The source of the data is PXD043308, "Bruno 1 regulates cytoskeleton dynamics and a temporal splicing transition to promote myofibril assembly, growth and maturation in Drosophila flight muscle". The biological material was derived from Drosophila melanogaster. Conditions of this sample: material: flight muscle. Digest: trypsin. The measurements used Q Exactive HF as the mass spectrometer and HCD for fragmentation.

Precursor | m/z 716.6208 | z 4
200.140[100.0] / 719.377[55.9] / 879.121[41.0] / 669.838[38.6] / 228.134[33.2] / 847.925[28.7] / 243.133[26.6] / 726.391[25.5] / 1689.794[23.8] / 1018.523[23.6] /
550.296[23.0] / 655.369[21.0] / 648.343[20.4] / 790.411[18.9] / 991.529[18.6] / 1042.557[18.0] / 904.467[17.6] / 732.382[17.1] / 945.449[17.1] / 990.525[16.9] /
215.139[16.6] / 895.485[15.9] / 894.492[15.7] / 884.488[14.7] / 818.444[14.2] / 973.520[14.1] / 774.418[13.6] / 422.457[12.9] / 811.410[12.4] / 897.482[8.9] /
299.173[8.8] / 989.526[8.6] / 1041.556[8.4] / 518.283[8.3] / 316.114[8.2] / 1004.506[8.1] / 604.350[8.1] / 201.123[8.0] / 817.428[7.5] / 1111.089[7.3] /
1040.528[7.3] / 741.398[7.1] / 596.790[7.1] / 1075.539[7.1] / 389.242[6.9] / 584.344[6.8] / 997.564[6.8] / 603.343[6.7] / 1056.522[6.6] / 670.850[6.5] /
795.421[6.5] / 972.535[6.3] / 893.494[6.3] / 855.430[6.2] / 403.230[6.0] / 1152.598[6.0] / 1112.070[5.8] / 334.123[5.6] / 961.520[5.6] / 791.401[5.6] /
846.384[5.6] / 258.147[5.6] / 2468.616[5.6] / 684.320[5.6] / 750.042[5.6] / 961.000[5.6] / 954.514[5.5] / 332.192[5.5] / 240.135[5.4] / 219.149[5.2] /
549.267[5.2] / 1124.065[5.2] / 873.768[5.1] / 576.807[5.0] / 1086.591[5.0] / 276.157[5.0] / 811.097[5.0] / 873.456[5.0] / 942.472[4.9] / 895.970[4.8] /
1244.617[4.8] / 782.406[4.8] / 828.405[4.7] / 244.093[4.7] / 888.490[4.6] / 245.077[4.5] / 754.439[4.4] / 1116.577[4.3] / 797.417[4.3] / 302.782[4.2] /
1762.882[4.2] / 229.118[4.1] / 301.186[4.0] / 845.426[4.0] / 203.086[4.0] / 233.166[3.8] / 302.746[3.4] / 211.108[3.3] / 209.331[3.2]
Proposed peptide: NLADEVK[+58.0055]DLLDQIGEGGRNIHEIEK
Match confidence: 70%
Lower-ranked matches: anything else (30%)
What each peak is:
a2 200.140
b2-NH3 211.108
b2 228.134
internal GEG 244.093
y2-H2O 258.147
y2 276.157
b3 299.173
internal ADE 316.114
y3 389.242
y4 518.283
y10++ 576.807
y12++ 669.838
y13++ 726.391
y19+++ 741.398
y20+++ 774.418
y14++ 790.411
y21+++ 817.428
b7 828.405
y15++ 847.925
y16-NH3++ 895.970
y16++ 904.467
y17++ 961.000
y18++ 1018.523
b9 1056.522
y10 1152.598